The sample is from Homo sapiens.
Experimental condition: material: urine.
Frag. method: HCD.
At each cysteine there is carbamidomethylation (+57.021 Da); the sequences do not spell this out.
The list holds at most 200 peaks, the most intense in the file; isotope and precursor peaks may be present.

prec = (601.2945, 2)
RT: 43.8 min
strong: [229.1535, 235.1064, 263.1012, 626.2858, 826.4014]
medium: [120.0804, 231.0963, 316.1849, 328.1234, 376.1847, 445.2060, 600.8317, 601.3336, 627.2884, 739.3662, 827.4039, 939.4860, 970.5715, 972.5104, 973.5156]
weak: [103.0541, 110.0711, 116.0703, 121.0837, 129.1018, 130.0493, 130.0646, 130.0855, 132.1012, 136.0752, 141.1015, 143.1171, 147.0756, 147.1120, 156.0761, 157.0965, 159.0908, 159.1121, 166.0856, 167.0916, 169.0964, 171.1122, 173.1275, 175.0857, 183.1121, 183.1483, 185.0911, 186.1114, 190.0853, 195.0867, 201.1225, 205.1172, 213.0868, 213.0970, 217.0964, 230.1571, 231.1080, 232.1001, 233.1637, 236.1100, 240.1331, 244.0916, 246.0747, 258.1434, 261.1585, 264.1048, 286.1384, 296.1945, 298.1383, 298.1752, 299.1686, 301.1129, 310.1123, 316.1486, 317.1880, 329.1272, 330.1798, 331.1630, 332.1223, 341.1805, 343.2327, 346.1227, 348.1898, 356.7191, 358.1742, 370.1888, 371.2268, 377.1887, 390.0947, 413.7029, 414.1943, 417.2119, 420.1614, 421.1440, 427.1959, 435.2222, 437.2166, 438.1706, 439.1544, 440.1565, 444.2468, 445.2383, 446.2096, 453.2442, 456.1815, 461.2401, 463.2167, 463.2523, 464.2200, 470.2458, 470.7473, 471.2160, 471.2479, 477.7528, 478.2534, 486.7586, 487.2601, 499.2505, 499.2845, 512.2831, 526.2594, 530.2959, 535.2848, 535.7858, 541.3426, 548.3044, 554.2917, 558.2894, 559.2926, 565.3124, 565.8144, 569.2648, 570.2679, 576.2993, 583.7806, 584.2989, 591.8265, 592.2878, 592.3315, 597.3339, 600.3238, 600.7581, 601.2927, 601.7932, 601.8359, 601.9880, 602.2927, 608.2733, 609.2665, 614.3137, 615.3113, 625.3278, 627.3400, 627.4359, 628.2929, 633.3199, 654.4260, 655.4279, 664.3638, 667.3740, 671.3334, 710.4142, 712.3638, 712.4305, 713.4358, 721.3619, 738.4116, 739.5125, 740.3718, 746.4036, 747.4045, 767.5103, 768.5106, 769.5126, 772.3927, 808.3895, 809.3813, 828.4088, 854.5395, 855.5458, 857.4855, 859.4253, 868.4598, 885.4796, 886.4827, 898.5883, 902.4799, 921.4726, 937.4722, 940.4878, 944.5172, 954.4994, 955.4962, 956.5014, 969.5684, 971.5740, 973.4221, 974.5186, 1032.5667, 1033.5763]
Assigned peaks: 156.0761 is y_1; 213.0970 is y_2; 328.1234 is y_3; 456.1815 is y_4; 569.2648 is y_5; 626.2858 is y_6; 739.3662 is y_7; 370.1888 is y_7++; 826.4014 is y_8; 413.7029 is y_8++; 939.4860 is y_9; 470.2458 is y_9++; 263.1012 is b_2; 376.1847 is b_3; 463.2167 is b_4; 576.2993 is b_5; 633.3199 is b_6; 746.4036 is b_7; 195.0867 is y_2-H2O; 310.1123 is y_3-H2O; 438.1706 is y_4-H2O; 439.1544 is y_4-NH3; 608.2733 is y_6-H2O; 721.3619 is y_7-H2O; 808.3895 is y_8-H2O; 809.3813 is y_8-NH3; 921.4726 is y_9-H2O; 461.2401 is y_9-H2O++; 358.1742 is b_3-H2O; 445.2060 is b_4-H2O; 558.2894 is b_5-H2O; 615.3113 is b_6-H2O; 235.1064 is a_2; 348.1898 is a_3; 435.2222 is a_4; 548.3044 is a_5; 592.2878 is parent-H2O++; 601.2927 is parent++; 143.1171 is int(LG-CO); 171.1122 is int(LG); 173.1275 is int(IS-CO); 183.1121 is int(IS-H2O); 201.1225 is int(IS); 233.1637 is int(FI-CO); 240.1331 is int(SLG-H2O); 244.0916 is int(QD); 258.1434 is int(SLG); 261.1585 is int(FI); 299.1686 is int(GLQ); 301.1129 is int(QDG); 371.2268 is int(ISLG); 414.1943 is int(GLQD); 110.0711 is imm H; 120.0804 is imm F; 121.0837 is imm F isotope; 236.1100 is a_2 isotope; 264.1048 is b_2 isotope; 329.1272 is y_3 isotope; 377.1887 is b_3 isotope; 440.1565 is y_4-NH3 isotope; 446.2096 is b_4-H2O isotope; 464.2200 is b_4 isotope; 470.7473 is y_9++ isotope; 471.2479 is y_9++ 2nd isotope; 559.2926 is b_5-H2O isotope; 570.2679 is y_5 isotope; 601.7932 is parent++ isotope; 602.2927 is parent++ 2nd isotope; 627.2884 is y_6 isotope; 628.2929 is y_6 2nd isotope; 740.3718 is y_7 isotope; 747.4045 is b_7 isotope; 827.4039 is y_8 isotope; 828.4088 is y_8 2nd isotope; 940.4878 is y_9 isotope
Possible sequences: {"DFISLGLQDGH": "99%"}
Monoisotopic mass: 1200.5775 Da
Intensity explained: 59%
Bond coverage: 9 of 10
From protein: Basement membrane-specific heparan sulfate proteoglycan core protein (HSPG2, P98160)
Species: Homo sapiens
Precursor neutral mass: 1200.574 Da
Residues the ladder does not order: D1-F2